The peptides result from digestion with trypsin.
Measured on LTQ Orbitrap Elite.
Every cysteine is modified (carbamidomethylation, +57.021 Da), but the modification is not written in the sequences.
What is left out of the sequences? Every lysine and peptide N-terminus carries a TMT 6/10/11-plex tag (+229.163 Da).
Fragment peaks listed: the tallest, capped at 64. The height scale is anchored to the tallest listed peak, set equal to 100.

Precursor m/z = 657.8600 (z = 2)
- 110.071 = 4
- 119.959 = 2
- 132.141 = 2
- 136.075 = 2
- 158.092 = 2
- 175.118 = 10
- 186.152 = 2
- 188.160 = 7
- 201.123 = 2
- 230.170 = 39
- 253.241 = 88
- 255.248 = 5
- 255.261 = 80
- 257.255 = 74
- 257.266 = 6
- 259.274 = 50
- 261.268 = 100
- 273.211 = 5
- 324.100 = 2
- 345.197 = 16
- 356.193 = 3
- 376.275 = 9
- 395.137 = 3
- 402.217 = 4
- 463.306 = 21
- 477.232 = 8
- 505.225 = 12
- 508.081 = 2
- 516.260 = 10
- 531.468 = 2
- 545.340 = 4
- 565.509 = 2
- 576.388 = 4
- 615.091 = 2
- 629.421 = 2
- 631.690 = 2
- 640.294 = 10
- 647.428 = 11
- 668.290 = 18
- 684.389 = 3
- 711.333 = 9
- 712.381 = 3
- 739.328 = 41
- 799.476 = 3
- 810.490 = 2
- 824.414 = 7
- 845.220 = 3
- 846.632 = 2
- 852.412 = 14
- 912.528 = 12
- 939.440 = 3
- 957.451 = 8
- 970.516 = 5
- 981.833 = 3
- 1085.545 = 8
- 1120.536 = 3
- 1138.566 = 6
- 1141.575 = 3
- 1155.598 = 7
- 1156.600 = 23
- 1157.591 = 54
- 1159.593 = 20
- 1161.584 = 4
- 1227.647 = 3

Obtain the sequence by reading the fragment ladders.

With m/z 657.8600 and charge 2+, the precursor has a neutral mass of 1313.705 Da.

y fragments, read from the C-terminus, starting with one water and one proton (19.018):
y1 376.275: +357.257 = K(+229.16)
y2 463.306: +87.031 = S
y3 576.388: +113.082 = L/I
y4 647.428: +71.040 = A
y5 810.490: +163.062 = Y
y6 970.516: +160.026 = C(+57.02)
MH+ exceeds the last y ion by 344.20, corresponding to D with the terminal +229.16

The b-ion series, read from the N-terminus, with a start of 1.007 (one proton):
b1 345.197: +344.190 = D with the terminal +229.16
b2 505.225: +160.028 = C(+57.02)
b3 668.290: +163.065 = Y
b4 739.328: +71.038 = A
b5 852.412: +113.084 = L/I
b6 939.440: +87.028 = S
Last b -> MH+ - H2O (whole peptide): 357.26 = K(+229.16)

We match the spectrum to DCYAISK, calculated mass 1313.706 Da. Telling L from I takes more than these masses.

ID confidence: confident
Identified fragments: 136.08 Imm-Y, 230.17 tag ion, 345.20 b1, 376.28 y1, 395.14 internal CYA, 463.31 y2, 477.23 a2, 505.23 b2, 576.39 y3, 629.42 y4-H2O, 640.29 a3, 647.43 y4, 668.29 b3, 711.33 a4, 739.33 b4, 810.49 y5, 824.41 a5, 852.41 b5, 939.44 b6, 970.52 y6